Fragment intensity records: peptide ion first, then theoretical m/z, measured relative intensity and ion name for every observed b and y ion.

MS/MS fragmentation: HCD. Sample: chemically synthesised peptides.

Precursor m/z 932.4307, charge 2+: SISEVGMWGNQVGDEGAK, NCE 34
• 147.113 21 <y1>
• 201.123 20 <b2>
• 275.171 92 <y3>
• 288.155 14 <b3>
• 404.214 100 <y4>
• 417.198 45 <b4>
• 459.220 13 <y9++>
• 516.266 42 <b5>

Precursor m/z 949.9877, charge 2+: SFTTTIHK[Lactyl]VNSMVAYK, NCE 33
• 147.113 53 <y1>
• 235.108 34 <b2>
• 310.176 66 <y2>
• 336.155 28 <b3>
• 381.213 67 <y3>
• 480.282 17 <y4>
• 624.824 26 <y10++>
• 644.830 31 <b11++>
• 782.414 14 <y13++>
• 788.394 34 <b7>
• 812.397 25 <y7>
• 832.937 15 <y14++>
• 911.466 35 <y8>
• 988.510 37 <b8>
• 1087.578 34 <b9>
• 1111.582 40 <y9>
• 1201.621 17 <b10>
• 1248.641 100 <y10>
• 1288.653 15 <b11>
• 1361.725 17 <y11>
• 1419.694 19 <b12>
• 1518.762 20 <b13>
• 1589.799 15 <b14>

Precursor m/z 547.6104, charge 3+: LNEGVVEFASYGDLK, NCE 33
• 147.113 51 <y1>
• 228.134 25 <b2>
• 260.197 82 <y2>
• 357.177 80 <b3>
• 432.245 39 <y4>
• 595.309 41 <y5>
• 682.341 100 <y6>
• 753.378 47 <y7>
• 900.446 32 <y8>

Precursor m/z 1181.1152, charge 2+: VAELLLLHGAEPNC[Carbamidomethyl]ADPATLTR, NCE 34
• 171.113 6 <b2>
• 175.119 7 <y1>
• 300.155 11 <b3>
• 389.251 1 <y3>
• 413.239 15 <b4>
• 490.298 1 <y4>
• 526.324 20 <b5>
• 639.408 16 <b6>
• 658.388 100 <y6>
• 752.492 3 <b7>
• 773.415 2 <y7>
• 805.373 14 <y15++>
• 861.915 2 <y16++>
• 889.551 7 <b8>
• 918.457 1 <y17++>
• 946.572 6 <b9>
• 974.999 1 <y18++>
• 1004.483 2 <y9>
• 1017.609 6 <b10>
• 1146.652 10 <b11>
• 1215.579 28 <y11>
• 1344.621 8 <y12>
• 1415.658 8 <y13>
• 1472.680 32 <y14>
• 1609.739 22 <y15>
• 1703.842 10 <b16>
• 1722.823 11 <y16>
• 1835.907 3 <y17>

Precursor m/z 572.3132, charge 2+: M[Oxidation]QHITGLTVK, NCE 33
• 147.113 100 <y1>
• 246.181 33 <y2>
• 276.101 16 <b2>
• 347.229 26 <y3>
• 413.160 38 <b3>
• 434.766 66 <y8++>
• 498.795 6 <y9++>
• 517.334 13 <y5>
• 526.244 32 <b4>
• 618.382 72 <y6>
• 627.292 14 <b5>
• 684.313 12 <b6>
• 731.466 56 <y7>
• 797.397 28 <b7>
• 868.525 77 <y8>
• 898.445 21 <b8>